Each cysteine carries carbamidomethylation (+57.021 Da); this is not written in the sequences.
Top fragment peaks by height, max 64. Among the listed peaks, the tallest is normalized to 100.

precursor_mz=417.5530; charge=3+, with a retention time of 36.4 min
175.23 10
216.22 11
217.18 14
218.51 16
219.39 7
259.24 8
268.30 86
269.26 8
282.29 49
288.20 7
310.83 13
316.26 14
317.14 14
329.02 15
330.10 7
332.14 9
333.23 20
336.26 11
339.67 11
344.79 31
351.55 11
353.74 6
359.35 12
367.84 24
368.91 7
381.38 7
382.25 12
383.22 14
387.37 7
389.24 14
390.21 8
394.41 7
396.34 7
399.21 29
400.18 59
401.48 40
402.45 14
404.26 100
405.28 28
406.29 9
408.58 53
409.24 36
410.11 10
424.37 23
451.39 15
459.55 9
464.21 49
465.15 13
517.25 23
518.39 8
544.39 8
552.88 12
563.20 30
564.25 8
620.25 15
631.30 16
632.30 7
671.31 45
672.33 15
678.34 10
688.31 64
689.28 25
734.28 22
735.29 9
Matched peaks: 333.23: y2, 404.26: y3, 517.25: y4, 259.24: y4^2, 631.30: y5, 316.26: y5^2, 688.31: y6, 344.79: y6^2, 394.41: y7^2, 464.21: b3, 563.20: b4, 282.29: b4^2, 620.25: b5, 310.83: b5^2, 734.28: b6, 367.84: b6^2, 424.37: b7^2, 552.88: b9^2, 405.28: y3+i, 465.15: b3+i, 518.39: y4+i, 564.25: b4+i, 632.30: y5+i, 689.28: y6+i, 735.29: b6+i
Likeliest peptide: RCFVGNLAWK (confident)
PTMs: only the fixed ones
Calculated monoisotopic mass: 1249.6390 Da
Cleavages seen: 7 of 9
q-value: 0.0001
Taxon: Chlamydomonas reinhardtii
Measured neutral mass: 1249.637 Da

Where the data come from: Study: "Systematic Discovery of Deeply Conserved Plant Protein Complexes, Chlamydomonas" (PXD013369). Sampled organism(s): Chlamydomonas reinhardtii. Recorded for this sample: run type: fraction series; material: whole cells; fraction: 50. The digesting enzyme was trypsin. Fragmentation mode: CID. Fragment m/z values are accurate only to about 0.5.